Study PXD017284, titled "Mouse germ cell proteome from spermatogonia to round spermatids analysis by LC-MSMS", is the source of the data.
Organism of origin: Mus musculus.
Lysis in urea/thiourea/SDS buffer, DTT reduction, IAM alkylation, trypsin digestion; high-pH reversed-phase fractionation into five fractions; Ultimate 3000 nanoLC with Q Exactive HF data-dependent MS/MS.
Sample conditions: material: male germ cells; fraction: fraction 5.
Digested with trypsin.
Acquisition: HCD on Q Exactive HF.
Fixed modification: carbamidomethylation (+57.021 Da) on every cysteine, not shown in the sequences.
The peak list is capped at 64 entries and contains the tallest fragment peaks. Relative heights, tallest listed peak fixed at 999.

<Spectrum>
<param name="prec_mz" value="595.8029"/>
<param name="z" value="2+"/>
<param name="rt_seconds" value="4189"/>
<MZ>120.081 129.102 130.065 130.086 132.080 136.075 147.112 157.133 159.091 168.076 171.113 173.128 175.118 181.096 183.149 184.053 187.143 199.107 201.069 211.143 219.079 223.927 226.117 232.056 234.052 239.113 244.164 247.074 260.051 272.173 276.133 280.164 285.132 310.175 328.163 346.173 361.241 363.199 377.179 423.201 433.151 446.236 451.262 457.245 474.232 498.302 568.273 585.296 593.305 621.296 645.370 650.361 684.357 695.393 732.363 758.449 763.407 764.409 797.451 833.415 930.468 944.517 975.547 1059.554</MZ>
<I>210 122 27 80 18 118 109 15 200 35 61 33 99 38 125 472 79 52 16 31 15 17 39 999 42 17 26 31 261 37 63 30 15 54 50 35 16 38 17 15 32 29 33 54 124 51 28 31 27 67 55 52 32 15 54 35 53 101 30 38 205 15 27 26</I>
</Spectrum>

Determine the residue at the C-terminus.
Lysine, i.e. K.

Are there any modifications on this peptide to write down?
Nope.

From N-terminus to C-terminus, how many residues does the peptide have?
A total of 9 residues.

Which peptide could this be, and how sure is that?
MDWIFHTIK (0.99)

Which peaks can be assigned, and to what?
* 120.081 = immonium F
* 129.102 = y1-18
* 130.086 = y1-17
* 147.112 = y1
* 159.091 = immonium W
* 219.079 = a2
* 247.074 = b2
* 361.241 = y3
* 433.151 = b3
* 498.302 = y4
* 645.370 = y5
* 758.449 = y6
* 944.517 = y7
* 1059.554 = y8

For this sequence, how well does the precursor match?
From the calculated m/z, 595.8050, an error of -3.5 ppm follows.